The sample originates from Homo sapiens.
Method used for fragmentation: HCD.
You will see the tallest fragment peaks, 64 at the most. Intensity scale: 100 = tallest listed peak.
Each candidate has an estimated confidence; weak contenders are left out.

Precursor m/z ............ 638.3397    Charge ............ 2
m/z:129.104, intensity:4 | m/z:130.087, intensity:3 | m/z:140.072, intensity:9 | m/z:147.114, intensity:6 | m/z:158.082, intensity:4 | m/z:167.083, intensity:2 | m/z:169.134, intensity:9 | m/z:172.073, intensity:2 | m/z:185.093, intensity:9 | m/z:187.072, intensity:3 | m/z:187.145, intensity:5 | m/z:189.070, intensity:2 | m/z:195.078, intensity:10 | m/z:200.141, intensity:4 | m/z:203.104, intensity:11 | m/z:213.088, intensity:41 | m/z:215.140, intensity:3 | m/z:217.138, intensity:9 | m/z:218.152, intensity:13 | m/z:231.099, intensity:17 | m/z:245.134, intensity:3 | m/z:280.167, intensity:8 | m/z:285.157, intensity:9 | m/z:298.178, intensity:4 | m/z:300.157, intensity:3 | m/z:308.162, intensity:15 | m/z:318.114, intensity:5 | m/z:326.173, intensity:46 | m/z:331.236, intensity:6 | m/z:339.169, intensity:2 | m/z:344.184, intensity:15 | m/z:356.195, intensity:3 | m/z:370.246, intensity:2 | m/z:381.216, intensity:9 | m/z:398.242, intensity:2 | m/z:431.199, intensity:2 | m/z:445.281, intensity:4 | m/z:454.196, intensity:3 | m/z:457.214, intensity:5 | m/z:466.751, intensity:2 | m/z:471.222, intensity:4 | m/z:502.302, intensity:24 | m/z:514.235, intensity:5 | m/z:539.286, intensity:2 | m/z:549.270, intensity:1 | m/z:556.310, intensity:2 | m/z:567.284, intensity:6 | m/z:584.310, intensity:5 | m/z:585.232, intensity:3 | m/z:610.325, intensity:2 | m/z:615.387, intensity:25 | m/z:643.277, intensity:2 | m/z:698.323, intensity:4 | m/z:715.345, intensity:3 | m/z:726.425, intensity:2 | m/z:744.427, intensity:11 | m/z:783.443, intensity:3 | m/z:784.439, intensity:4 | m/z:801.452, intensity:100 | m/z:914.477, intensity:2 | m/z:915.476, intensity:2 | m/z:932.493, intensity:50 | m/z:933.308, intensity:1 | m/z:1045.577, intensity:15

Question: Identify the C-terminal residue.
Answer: Lysine (K)

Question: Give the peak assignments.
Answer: y1 +K = 147.114; y2 +A = 218.152; y3 +I = 331.236; y4 +N = 445.281; y5 +G = 502.302; y6 +L = 615.387; y7 +E = 744.427; y8 +G = 801.452; y9 +M = 932.493; y9²⁺ = 466.751; y10 +L = 1045.577; b2 +ET = 231.099; b3 +L = 344.184; y1-H2O = 129.104; y1-NH3 = 130.087; y2-H2O = 200.141; y7-H2O = 726.425; y8-H2O = 783.443; y9-H2O = 914.477; b2-H2O = 213.088; b3-H2O = 326.173; b4-H2O = 457.214; b5-H2O = 514.235; b6-H2O = 643.277; a2 = 203.104; GN internal = 172.073; GE internal = 187.072; TL-CO internal = 187.145; MG internal = 189.070; TL internal = 215.140; LM-CO internal = 217.138; LM internal = 245.134; LGN internal = 285.157; GEL internal = 300.157; MGE internal = 318.114; GNIA internal = 356.195; LGNI internal = 398.242; LMGE internal = 431.199; y9-H2O iso1 = 915.476

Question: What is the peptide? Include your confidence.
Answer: ETLMGELGNIAK
Match probability: 99%

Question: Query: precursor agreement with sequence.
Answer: The mass error is +8.5 ppm, as the calculated m/z is 638.3343.